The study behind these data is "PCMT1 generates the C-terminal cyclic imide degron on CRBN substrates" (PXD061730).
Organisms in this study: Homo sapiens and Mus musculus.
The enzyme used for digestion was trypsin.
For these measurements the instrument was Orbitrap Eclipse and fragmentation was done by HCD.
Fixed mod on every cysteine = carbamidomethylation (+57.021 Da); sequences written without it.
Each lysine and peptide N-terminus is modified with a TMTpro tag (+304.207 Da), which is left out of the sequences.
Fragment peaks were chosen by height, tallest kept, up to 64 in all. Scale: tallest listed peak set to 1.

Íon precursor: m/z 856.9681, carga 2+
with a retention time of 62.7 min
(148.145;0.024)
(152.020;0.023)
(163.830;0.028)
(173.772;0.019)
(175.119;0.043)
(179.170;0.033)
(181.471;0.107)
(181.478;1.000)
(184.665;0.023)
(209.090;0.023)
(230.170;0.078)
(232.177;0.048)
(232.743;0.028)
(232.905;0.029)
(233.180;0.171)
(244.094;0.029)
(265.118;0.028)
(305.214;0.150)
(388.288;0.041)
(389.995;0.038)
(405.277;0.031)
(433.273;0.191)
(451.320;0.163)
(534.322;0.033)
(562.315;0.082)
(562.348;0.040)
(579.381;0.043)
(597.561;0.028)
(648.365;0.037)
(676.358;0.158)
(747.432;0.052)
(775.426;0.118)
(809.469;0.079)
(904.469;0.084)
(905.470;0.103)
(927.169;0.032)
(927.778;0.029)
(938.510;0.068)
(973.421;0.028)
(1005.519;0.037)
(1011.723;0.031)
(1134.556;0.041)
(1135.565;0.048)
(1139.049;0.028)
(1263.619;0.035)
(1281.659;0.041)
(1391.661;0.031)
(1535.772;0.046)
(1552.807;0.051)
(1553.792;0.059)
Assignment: QENVETEQK (prob. 0.99)
Mass error: -1.2 ppm
Cleavages seen: 8 of 8
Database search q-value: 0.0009
Precursor neutral mass: 1711.922 Da
Annotation: [(305.214, "cleaved tag"), (405.277, "a1"), (433.273, "b1"), (451.320, "y1"), (534.322, "a2"), (562.315, "b2"), (562.348, "y2-NH3"), (579.381, "y2"), (648.365, "a3"), (676.358, "b3"), (747.432, "a4"), (775.426, "b4"), (809.469, "y4"), (904.469, "b5"), (938.510, "y5"), (1005.519, "b6"), (1134.556, "b7"), (1135.565, "b7 isotope")]